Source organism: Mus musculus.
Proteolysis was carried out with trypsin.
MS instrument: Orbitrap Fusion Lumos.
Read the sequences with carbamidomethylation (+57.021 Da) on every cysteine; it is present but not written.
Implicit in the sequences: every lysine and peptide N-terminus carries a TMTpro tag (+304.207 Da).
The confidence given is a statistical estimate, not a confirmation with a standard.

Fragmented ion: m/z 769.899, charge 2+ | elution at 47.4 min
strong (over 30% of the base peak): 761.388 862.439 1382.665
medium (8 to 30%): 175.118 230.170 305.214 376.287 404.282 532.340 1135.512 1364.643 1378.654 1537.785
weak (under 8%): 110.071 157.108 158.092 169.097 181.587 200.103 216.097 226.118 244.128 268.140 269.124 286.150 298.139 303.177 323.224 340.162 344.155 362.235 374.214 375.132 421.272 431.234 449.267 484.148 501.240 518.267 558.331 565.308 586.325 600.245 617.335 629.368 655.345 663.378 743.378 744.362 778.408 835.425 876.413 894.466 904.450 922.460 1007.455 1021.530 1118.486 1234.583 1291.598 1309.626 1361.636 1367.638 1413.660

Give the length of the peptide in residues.
It contains 12 residues.

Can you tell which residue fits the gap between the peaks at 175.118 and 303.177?
They sit 128.059 apart, and that matches glutamine (Q) (residue mass 128.059).

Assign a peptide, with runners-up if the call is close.
VQMDGSVSGAQR
Match probability: 0.99

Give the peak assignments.
y1-H2O = 157.108, y1-NH3 = 158.092, y1 = 175.118, AQ internal = 200.103, SGA internal = 216.097, GSV-H2O internal = 226.118, GSV internal = 244.128, y2-NH3 = 286.150, y2 = 303.177, cleaved tag = 305.214, SGAQ internal = 344.155, y3 = 374.214, QMD internal = 375.132, a1 = 376.287, b1 = 404.282, y4 = 431.234, y5-NH3 = 501.240, y5 = 518.267, b2 = 532.340, y6 = 617.335, b3 = 663.378, y8-H2O = 743.378, y8-NH3 = 744.362, y8 = 761.388, b4 = 778.408, b5 = 835.425, y9 = 876.413, a6 = 894.466, b6-H2O = 904.450, b6 = 922.460, y10 = 1007.455, b7 = 1021.530, y11-NH3 = 1118.486, y11 = 1135.512

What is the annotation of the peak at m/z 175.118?
mz=175.118; ion=y1; description=the last residue (R), charge 1+

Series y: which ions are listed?
y1, y2, y3, y4, y5, y6, y8, y9, y10 and y11.